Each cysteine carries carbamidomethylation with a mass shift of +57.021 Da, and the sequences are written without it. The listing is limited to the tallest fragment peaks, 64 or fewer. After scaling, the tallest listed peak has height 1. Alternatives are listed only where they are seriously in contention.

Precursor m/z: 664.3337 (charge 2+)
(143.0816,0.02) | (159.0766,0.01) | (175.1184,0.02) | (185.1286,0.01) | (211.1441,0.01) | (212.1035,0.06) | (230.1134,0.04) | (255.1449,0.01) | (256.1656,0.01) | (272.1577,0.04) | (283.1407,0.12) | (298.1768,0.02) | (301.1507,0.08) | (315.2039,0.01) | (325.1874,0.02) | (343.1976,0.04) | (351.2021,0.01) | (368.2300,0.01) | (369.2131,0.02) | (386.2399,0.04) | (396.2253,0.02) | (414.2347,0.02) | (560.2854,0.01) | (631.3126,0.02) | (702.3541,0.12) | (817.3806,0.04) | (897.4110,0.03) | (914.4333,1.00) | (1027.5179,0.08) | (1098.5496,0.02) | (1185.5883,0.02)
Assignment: AASALPDAAQQER, almost certain, 99%
Mods: none
Formula: C54H90N18O21
Theoretical neutral mass: 1326.6528 Da
Precursor error: +0.0 ppm
Share of listed intensity explained: 92%
Cleavages seen: 8 of 12
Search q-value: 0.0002
Precursor neutral mass: 1326.653 Da
Residues whose order the peaks leave open: A9-E12
Peak annotations: y8 = 914.4333, y6 = 702.3541, b4-H2O = 283.1407, y9 = 1027.5179, b4 = 301.1507, b3-H2O = 212.1035, internal ASAL = 343.1976, y7 = 817.3806, a5 = 386.2399, b3 = 230.1134, y8-NH3 = 897.4110, b5 = 414.2347, b2 = 143.0816, internal SALP = 369.2131, y5 = 631.3126, b5-H2O = 396.2253, y10 = 1098.5496, y11 = 1185.5883, y1 = 175.1184, internal LP = 211.1441, internal AS = 159.0766, internal AL = 185.1286

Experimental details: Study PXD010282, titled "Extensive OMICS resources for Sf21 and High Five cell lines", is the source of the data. Species listed for the study: Spodoptera frugiperda and Trichoplusia ni. The sample: strain: High Five; material: cells; extract: tryptic peptides, high pH reversed-phase prefractionated; method: MaxQuant Andromeda peak list, HCD FTMS. The digesting enzyme was trypsin. Fragment peaks have been charge-reduced to 1+ wherever their charge could be determined.